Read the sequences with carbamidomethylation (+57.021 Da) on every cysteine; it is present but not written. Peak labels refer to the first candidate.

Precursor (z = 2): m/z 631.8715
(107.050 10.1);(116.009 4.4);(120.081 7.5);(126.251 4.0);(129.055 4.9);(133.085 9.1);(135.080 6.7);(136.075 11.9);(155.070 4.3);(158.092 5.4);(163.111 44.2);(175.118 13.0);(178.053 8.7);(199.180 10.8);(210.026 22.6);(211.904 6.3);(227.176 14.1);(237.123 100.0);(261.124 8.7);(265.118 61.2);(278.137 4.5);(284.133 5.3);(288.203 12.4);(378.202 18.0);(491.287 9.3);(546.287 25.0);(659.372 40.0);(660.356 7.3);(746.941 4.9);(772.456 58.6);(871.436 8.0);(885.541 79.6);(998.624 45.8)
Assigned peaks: a2+ 237.123, y7+ 885.541, b2+ 265.118, y6+ 772.456, y8+ 998.624, y5+ 659.372, y4+ 546.287, b3+ 378.202, int. IL 227.176, y1+ 175.118, y2+ 288.203, imm(Y) 136.075, int. IL-CO 199.180, b4+ 491.287, y1-NH3+ 158.092
Top candidate: TYILLLEELR (firm)
Mods: none | Molecular formula: C59H99N13O17 | Intensity explained: 75% | Bond coverage: 7 of 9 | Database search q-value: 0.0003 | Neutral mass: 1261.728 Da

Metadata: Protein cleavage by trypsin. Fragmentation was carried out by HCD, with Q Exactive as the instrument.